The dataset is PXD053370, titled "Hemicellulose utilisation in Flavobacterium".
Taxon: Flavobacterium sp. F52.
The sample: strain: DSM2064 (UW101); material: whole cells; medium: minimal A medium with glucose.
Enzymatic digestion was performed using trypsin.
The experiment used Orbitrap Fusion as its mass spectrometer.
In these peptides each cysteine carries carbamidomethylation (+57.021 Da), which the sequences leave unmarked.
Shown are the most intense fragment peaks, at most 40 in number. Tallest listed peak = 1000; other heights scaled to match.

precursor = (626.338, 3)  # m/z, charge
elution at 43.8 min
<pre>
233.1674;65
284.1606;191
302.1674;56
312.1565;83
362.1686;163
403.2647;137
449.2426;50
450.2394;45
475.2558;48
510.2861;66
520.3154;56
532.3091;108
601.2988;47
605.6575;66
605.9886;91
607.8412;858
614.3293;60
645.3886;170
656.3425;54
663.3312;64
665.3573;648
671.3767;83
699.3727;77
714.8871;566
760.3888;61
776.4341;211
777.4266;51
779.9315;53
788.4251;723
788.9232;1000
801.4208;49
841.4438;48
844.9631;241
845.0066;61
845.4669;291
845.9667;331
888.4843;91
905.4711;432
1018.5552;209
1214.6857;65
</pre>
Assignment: TSIFVDPVLEMIEGAKK (99%)
Mods: none
Formula: C85H141N19O26S
Monoisotopic mass: 1876.0016 Da
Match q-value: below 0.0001
Observed mass: 1875.992 Da
Stretches of unproven order: G14-K17
Assigned peaks: 284.1606 = b(3)-H2O | 302.1674 = b(3) | 312.1565 = VDP internal | 362.1686 = FVD internal | 403.2647 = y(4) | 449.2426 = b(4) | 475.2558 = IFVD internal | 532.3091 = y(5) | 607.8412 = y(11)²⁺ | 645.3886 = y(6) | 656.3425 = y(12)-H2O²⁺ | 663.3312 = b(6) | 665.3573 = y(12)²⁺ | 714.8871 = y(13)²⁺ | 760.3888 = b(7) | 776.4341 = y(7) | 788.4251 = y(14)²⁺ | 788.9232 = y(14)²⁺+i | 841.4438 = b(8)-H2O | 844.9631 = y(15)²⁺ | 845.4669 = y(15)²⁺+i | 845.9667 = y(15)²⁺+2i | 888.4843 = y(16)²⁺ | 905.4711 = y(8) | 1018.5552 = y(9) | 1214.6857 = y(11)